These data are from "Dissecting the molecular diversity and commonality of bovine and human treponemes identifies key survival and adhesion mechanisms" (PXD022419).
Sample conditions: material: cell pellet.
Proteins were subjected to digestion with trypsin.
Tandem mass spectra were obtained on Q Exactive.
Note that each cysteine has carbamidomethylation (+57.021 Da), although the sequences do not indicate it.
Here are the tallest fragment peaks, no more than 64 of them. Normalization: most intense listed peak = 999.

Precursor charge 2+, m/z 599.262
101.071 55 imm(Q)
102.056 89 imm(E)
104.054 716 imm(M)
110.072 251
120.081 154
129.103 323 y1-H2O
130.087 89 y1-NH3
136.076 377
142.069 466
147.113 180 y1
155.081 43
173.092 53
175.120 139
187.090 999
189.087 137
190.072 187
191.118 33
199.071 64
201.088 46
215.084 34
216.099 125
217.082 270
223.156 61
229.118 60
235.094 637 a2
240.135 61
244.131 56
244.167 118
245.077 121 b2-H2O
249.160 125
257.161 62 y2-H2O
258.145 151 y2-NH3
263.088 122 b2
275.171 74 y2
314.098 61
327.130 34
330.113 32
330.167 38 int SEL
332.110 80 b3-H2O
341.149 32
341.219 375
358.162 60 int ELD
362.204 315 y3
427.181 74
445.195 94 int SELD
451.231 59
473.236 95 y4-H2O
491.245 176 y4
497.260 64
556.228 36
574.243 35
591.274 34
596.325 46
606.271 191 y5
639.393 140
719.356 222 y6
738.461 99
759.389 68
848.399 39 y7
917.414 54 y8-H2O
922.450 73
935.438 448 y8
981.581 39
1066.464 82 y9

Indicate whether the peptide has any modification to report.
No, none to report.

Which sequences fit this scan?
1. MMSELDESQK | 0.99

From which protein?
Probable ATP-binding protein YbiT (SAMN04487775_104160, A0A1I3KAK8, Treponema bryantii), residues 152 to 161 (other genes whose proteins hold it: 3).